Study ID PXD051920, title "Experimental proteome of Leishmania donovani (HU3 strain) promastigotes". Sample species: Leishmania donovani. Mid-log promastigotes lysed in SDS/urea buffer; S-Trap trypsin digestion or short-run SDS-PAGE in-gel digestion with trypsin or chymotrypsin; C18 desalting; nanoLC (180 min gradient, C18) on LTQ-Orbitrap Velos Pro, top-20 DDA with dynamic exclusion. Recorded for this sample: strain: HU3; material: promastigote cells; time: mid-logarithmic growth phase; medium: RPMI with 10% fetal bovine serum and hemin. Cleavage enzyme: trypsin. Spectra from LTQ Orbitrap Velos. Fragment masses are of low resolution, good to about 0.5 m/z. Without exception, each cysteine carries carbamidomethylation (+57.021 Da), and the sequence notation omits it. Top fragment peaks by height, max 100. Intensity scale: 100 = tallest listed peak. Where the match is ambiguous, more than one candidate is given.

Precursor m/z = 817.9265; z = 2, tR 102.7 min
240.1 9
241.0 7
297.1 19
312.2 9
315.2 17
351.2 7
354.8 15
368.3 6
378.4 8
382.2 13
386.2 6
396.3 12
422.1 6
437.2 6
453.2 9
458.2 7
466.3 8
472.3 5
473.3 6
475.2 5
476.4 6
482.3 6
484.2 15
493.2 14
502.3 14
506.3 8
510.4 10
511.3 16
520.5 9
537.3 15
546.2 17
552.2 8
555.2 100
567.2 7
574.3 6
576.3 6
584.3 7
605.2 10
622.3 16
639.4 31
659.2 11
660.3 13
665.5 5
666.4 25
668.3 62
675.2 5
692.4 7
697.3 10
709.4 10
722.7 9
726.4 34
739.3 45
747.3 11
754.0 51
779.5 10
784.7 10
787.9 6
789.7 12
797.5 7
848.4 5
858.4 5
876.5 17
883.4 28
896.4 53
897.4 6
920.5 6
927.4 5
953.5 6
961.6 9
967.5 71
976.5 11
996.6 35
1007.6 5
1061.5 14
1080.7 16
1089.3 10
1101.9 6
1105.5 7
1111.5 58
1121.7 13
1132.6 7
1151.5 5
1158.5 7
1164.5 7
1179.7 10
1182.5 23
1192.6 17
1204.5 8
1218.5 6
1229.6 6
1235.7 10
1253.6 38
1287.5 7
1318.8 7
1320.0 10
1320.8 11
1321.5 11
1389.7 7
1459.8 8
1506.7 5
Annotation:
297.1  y3-H2O
315.2  y3
382.2  b5
386.2  y4
453.2  b6
506.3  b7-H2O
546.2  y5
639.4  b8
709.4  b15²⁺
754.0  y15²⁺
883.4  y8
976.5  b11
996.6  y9
1061.5  a12
1111.5  y10
1164.5  y11-H2O
1182.5  y11
1253.6  y12
1389.7  a15
1506.7  y15
Rank 1: GAPGVAADLSHICAPAK
Confidence: 0.99
Mass error: +8.4 ppm; Share of listed intensity explained: 28%; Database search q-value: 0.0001; Protein match: Malate dehydrogenase (CGC20_2480, A0A504XNH3); Position in protein: 44-60; Taxon: Leishmania donovani; Measured neutral mass: 1633.838 Da